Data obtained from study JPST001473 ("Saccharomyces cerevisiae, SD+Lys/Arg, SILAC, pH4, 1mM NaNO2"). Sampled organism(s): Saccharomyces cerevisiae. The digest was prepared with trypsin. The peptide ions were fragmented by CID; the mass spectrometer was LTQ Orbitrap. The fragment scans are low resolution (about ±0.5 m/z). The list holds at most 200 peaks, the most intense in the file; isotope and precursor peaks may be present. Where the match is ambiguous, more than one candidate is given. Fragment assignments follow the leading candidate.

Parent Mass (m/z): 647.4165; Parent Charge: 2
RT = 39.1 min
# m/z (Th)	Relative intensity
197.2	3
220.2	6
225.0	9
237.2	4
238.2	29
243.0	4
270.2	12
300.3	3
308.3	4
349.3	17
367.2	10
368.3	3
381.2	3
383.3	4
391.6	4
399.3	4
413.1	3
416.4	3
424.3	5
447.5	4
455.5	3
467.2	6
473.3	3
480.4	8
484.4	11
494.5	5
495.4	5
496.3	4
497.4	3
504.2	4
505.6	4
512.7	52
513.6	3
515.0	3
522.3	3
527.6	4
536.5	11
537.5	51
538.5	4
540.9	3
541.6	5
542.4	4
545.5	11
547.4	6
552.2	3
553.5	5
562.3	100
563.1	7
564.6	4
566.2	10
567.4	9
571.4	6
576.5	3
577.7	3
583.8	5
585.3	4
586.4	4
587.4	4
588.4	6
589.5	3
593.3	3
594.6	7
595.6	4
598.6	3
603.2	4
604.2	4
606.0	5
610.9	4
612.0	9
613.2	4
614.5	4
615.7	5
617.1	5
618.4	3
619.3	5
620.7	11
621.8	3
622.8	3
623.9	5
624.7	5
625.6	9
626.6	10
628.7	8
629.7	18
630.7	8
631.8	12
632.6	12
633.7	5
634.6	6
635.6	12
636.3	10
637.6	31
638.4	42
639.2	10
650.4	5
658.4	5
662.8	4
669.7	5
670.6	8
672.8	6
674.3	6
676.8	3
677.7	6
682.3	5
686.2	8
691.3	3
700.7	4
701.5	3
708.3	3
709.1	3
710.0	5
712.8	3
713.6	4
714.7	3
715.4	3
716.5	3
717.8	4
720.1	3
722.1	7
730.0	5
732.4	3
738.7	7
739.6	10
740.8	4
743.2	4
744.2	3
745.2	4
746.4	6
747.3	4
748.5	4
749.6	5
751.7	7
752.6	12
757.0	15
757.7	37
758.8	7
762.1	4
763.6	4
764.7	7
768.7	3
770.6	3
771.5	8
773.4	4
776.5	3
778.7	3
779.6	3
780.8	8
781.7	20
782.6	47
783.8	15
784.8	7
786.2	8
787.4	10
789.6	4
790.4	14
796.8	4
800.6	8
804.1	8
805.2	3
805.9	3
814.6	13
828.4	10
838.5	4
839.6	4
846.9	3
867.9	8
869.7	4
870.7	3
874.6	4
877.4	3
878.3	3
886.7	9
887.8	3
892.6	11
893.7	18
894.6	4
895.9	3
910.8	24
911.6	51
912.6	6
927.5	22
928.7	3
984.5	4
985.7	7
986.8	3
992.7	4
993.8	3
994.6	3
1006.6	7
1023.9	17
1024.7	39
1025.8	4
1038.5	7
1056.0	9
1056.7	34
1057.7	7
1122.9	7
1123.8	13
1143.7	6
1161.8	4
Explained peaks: y2 238.2 | b3 270.2 | y3-H2O 349.3 | y3 367.2 | y3 iso1 368.3 | b4 383.3 | y4 480.4 | a5 484.4 | y9 2+ or b5 512.7 | y5 537.5 | y5 iso1 538.5 | y10 2+ 562.3 | b6-H2O 626.6 | precursor-H2O 2+ 638.4 | y6 650.4 | b7-H2O 739.6 | b7-H2O iso1 740.8 | b7 757.7 | b7 iso1 758.8 | y7 782.6 | b8 814.6 | y8-H2O 893.7 | b9-NH3 910.8 | y8 911.6 | y8 iso1 912.6 | b9 927.5 | b9 iso1 928.7 | y9 1024.7 | y9 iso1 1025.8 | b10 1056.7 | b10 iso1 1057.7 | y10 1123.8 | b11 1143.7
What it could be: {"GIVLEK(+4)LGIESK(+4)": 0.99}
Formula: C58H96[2H]8N14O18
Backbone bonds with an ion: 10 of 11
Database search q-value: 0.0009
Protein: Small ribosomal subunit protein uS12A (RPS23A, P0CX29)
Location: 51-62
Organism: Saccharomyces cerevisiae
Residues whose order the peaks leave open: G1-I2